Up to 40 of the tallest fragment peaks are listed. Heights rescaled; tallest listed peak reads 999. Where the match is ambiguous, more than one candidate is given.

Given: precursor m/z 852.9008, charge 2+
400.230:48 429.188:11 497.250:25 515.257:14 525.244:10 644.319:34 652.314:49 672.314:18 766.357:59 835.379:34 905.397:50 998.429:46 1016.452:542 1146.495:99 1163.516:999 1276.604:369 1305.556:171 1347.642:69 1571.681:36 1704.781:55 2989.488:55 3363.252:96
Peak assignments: y3 +QPR 400.230, y4 +D 515.257, y5 +H 652.314, y6 +N 766.357, y8 +YS 1016.452, y9 +F 1163.516, y10 +L 1276.604, y11 +A 1347.642, b4 429.188, b11 1305.556, y4-H2O 497.250, y9-NH3 1146.495, b5-NH3 525.244, b6-NH3 672.314, b7-NH3 835.379, precursor 1704.781
Match: GWNALFYSNHDQPR [secure]
Chemical formula: C77H105N23O22
Theoretical neutral mass: 1703.7805 Da
Precursor error: +3.9 ppm
Measured neutral mass: 1703.787 Da
Residues whose order the peaks leave open: G1-N3, Y7-S8, Q12-R14

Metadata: Biological source: Clostridioides difficile 630. Bead-beating lysis, reduction/alkylation, Lys-C/trypsin digestion, C18 desalting, ZIC-HILIC fractionation into 10 fractions; nanoLC C18 (120 min gradient) on Apex Ultra 7 T FT-ICR, data-dependent MS/MS; 15N metabolic labelling of vegetative cells. Experimental condition: strain: 630; method: 15N metabolic labelling; ZIC-HILIC fractionation; nanoLC FT-ICR MS/MS. Proteolysis was carried out with trypsin.